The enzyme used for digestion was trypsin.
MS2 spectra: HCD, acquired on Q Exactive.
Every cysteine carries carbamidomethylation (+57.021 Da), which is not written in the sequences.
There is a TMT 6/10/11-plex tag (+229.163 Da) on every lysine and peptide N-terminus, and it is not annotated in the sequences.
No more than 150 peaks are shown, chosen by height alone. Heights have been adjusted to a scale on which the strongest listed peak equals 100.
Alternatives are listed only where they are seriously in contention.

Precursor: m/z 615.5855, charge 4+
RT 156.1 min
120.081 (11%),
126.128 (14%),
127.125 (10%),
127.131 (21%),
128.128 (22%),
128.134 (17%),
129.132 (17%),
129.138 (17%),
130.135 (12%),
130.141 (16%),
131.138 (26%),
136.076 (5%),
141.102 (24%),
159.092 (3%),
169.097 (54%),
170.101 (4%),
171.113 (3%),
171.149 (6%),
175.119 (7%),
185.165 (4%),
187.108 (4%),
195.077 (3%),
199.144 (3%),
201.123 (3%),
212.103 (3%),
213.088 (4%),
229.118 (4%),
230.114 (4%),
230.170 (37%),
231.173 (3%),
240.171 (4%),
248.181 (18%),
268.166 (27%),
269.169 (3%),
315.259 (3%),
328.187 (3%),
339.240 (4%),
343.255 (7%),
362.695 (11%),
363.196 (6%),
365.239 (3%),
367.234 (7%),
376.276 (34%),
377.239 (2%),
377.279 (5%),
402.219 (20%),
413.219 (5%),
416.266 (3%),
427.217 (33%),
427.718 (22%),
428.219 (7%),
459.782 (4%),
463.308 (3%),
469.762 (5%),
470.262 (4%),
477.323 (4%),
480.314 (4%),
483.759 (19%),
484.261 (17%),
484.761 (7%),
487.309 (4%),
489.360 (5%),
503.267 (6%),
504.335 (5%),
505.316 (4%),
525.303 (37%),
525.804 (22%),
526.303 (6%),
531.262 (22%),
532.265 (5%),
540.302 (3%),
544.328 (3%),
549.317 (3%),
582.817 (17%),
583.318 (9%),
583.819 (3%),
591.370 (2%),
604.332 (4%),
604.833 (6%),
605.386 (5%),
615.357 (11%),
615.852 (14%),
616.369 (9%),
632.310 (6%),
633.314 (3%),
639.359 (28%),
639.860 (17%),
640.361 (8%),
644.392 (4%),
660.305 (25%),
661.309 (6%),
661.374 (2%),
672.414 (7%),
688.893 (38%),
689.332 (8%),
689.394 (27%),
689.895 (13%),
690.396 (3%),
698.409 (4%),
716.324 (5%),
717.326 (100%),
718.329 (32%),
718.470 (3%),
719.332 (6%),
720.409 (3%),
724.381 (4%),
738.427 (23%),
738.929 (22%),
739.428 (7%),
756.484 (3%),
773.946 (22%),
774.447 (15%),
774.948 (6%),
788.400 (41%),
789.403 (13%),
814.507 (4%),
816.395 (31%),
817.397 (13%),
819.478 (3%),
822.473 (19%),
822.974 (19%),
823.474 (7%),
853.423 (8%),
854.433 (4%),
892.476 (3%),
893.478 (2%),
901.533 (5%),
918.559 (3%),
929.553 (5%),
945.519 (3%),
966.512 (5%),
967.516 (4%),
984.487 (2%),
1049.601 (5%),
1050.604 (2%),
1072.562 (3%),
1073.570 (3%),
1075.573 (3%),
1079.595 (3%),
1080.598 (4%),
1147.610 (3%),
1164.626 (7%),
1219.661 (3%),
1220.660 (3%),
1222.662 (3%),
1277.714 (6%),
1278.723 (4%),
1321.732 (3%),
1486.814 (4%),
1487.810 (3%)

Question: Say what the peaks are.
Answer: 126.128 tag reporter, 127.125 tag reporter, 127.131 tag reporter, 128.128 tag reporter, 128.134 tag reporter, 129.132 tag reporter, 129.138 tag reporter, 130.135 tag reporter, 130.141 tag reporter, 131.138 tag reporter, 141.102 internal-PA-CO, 169.097 internal-PA, 170.101 internal-PA isotope, 171.113 internal-AV, 171.149 internal-VV-CO, 199.144 internal-VV, 201.123 internal-ID-CO, 229.118 internal-ID, 230.170 whole tag, 231.173 whole tag isotope, 268.166 internal-VPA, 269.169 internal-VPA isotope, 328.187 internal-VID, 367.234 internal-VPAV, 376.276 y1, 377.279 y1 isotope, 402.219 b2, 416.266 y5^2+, 459.782 y6^2+, 487.309 y2-H2O, 503.267 a3, 505.316 y2, 525.303 y7^2+, 525.804 y7^2+ isotope, 526.303 y7^2+ 2nd isotope, 531.262 b3, 532.265 b3 isotope, 582.817 y8^2+, 583.318 y8^2+ isotope, 583.819 y8^2+ 2nd isotope, 632.310 a4, 633.314 a4 isotope, 639.359 y9^2+, 639.860 y9^2+ isotope, 640.361 y9^2+ 2nd isotope, 644.392 y3-NH3, 660.305 b4, 661.309 b4 isotope, 688.893 y10^2+, 689.332 a5, 689.394 y10^2+ isotope, 689.895 y10^2+ 2nd isotope, 690.396 y10^2+ 3rd isotope, 717.326 b5, 718.329 b5 isotope, 719.332 b5 2nd isotope, 738.427 y11^2+, 738.929 y11^2+ isotope, 739.428 y11^2+ 2nd isotope, 773.946 y12^2+, 774.447 y12^2+ isotope, 774.948 y12^2+ 2nd isotope, 788.400 a6, 789.403 a6 isotope, 814.507 y5-NH3, 816.395 b6, 817.397 b6 isotope, 822.473 y13^2+, 822.974 y13^2+ isotope, 823.474 y13^2+ 2nd isotope, 901.533 y6-NH3, 918.559 y6, 984.487 b8, 1049.601 y7, 1050.604 y7 isotope, 1147.610 y8-NH3, 1164.626 y8, 1277.714 y9, 1278.723 y9 isotope

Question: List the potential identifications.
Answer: GDEEGVPAVVIDMSGLREK
Confidence: 99%

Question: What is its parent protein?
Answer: Plastin-2 (LCP1, P13796), residues 310 to 328.

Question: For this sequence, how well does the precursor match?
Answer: Error in ppm: -0.6 (calculated m/z 615.5859).